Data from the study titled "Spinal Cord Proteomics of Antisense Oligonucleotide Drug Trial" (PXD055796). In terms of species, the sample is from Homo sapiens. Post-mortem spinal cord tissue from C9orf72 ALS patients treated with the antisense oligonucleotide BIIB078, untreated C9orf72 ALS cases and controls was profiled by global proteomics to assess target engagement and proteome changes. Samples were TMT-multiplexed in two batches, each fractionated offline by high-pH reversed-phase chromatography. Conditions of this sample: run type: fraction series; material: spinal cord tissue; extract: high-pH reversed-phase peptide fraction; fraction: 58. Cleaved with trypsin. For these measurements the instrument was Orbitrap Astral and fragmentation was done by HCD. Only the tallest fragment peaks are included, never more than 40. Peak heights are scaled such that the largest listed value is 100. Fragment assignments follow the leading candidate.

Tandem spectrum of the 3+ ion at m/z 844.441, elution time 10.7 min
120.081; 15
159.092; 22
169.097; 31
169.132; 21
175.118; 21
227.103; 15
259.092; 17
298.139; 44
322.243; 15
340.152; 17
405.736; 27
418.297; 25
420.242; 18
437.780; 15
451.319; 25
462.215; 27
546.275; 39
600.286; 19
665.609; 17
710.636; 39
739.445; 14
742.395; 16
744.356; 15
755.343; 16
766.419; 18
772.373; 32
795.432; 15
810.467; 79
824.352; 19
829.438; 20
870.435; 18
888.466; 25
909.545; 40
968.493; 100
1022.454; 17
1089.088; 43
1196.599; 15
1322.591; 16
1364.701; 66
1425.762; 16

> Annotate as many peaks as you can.
175.118 (y1 +R), 546.275 (y4 +QGW), 772.373 (y6 +PE), 968.493 (y8 +PV), 1196.599 (y10 +EV), 1364.701 (y12 +PA), 418.297 (b1 +(tmtpro)-I), 739.445 (b4 +YTG), 810.467 (b5 +A), 909.545 (b6 +V), 755.343 (y6-NH3), 169.097 (int. PA), 227.103 (int. EP), 259.092 (int. EE), 298.139 (int. EPA), 159.092 (W immonium)

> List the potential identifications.
1. (tmtpro)-IYTGAVEEPAEVPVPEQGWR - 0.99

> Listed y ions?
y1, y4, y6, y8, y10 and y12.